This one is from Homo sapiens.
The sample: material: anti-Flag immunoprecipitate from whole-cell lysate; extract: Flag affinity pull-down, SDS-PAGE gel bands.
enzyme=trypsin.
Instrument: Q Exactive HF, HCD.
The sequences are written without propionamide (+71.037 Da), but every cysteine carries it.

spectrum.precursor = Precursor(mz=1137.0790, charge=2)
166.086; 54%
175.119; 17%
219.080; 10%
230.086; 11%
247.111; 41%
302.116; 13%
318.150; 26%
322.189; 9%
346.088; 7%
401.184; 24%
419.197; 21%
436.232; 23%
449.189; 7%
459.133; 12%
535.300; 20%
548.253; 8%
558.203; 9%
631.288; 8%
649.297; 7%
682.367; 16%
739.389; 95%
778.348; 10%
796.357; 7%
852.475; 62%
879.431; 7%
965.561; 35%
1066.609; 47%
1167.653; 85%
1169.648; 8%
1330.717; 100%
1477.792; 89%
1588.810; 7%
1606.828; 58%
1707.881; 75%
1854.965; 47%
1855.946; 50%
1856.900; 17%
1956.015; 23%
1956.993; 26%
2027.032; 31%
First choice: VM(ox)ATFTEFYTTLLGFVNFR
Reliability: confident
Modified residues: oxidation on M2 | Formula: C108H157N23O29S | From protein: Pescadillo homolog (PES1, O00541) | Residues: 219-237 | Protein's organism: Homo sapiens | Observed mass: 2272.143 Da | Residues whose order the peaks leave open: V1-M2
Fragment matches: y1 at 175.119 | y2 at 322.189 | y3 at 436.232 | y4 at 535.300 | y5 at 682.367 | y6 at 739.389 | y7 at 852.475 | y8 at 965.561 | y9 at 1066.609 | y10 at 1167.653 | y11 at 1330.717 | y12 at 1477.792 | y13 at 1606.828 | y14 at 1707.881 | y15 at 1854.965 | y16 at 1956.015 | y17 at 2027.032 | b2 at 247.111 | b3 at 318.150 | b4 at 419.197 | b7 at 796.357 | y13-H2O at 1588.810 | b4-H2O at 401.184 | b5-H2O at 548.253 | b6-H2O at 649.297 | b7-H2O at 778.348 | b8-CH4SO at 879.431 | internal M(ox)A at 219.080